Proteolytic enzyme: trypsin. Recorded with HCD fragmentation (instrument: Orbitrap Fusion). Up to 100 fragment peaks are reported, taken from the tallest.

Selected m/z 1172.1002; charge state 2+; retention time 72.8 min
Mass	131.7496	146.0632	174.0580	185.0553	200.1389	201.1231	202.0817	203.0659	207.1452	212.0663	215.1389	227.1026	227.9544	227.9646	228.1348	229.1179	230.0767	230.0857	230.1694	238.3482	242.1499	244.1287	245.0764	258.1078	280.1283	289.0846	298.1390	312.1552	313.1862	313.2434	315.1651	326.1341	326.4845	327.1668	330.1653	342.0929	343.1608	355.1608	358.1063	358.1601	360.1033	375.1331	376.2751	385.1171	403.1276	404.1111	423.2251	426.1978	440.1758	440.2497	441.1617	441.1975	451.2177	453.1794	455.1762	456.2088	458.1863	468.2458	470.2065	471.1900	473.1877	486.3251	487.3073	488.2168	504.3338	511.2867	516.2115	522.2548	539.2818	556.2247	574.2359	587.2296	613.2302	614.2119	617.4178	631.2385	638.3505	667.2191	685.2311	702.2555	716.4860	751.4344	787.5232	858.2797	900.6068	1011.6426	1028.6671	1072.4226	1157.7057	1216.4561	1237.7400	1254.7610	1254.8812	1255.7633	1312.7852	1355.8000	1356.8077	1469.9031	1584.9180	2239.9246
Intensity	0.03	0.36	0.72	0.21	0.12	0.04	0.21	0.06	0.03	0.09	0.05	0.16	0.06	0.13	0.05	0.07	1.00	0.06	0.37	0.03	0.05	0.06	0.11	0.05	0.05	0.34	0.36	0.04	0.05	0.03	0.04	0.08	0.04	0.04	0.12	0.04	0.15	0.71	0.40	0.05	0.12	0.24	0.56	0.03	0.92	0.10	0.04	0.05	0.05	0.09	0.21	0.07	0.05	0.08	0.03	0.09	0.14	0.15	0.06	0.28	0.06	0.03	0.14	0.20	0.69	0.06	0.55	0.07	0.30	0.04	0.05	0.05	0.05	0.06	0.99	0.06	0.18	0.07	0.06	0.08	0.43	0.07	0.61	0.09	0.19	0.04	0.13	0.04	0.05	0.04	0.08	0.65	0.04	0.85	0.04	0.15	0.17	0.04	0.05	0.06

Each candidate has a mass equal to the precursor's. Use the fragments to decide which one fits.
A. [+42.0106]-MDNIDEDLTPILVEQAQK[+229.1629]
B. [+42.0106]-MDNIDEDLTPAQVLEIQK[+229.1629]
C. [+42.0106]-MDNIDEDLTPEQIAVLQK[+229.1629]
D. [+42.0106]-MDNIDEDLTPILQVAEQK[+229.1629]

The answer is C. b and y ions that find a matching peak: 10 for A, 11 for B, 15 for C and 10 for D.

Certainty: confident
Labelled peaks: y1+ at 376.2751; y2+ at 504.3338; y3+ at 617.4178; y4+ at 716.4860; y5+ at 787.5232; y6+ at 900.6068; y7+ at 1028.6671; y8+ at 1157.7057; y9+ at 1254.7610; y10+ at 1355.8000; b1+ at 174.0580; b2+ at 289.0846; b3+ at 403.1276; b4+ at 516.2115; b5+ at 631.2385; y2-H2O+ at 486.3251; y2-NH3+ at 487.3073; y7-NH3+ at 1011.6426; y9-NH3+ at 1237.7400; b3-H2O+ at 385.1171; b5-H2O+ at 613.2302; b5-NH3+ at 614.2119; b7-NH3+ at 858.2797; b9-NH3+ at 1072.4226; a1+ at 146.0632; a3+ at 375.1331; a4+ at 488.2168; int NI-CO at 200.1389; int ID-CO at 201.1231; int DN-CO at 202.0817; int LT at 215.1389; int PE at 227.1026; int NI at 228.1348; int ID at 229.1179; int DN at 230.0767; int QI at 242.1499; int DE at 245.0764; int EQ at 258.1078; int DLT-H2O at 312.1552; int QIA at 313.1862; int DLT at 330.1653; int DED-H2O at 342.0929; int DNI at 343.1608; int PEQ at 355.1608; int IDE at 358.1601; int DED at 360.1033; int TPEQ at 456.2088; int DNID at 458.1863; int PEQI at 468.2458; int IDED at 473.1877; int PEQIA at 539.2818; int PEQIAV at 638.3505; cleaved tag at 230.1694; y9+ isotope at 1255.7633; y10+ isotope at 1356.8077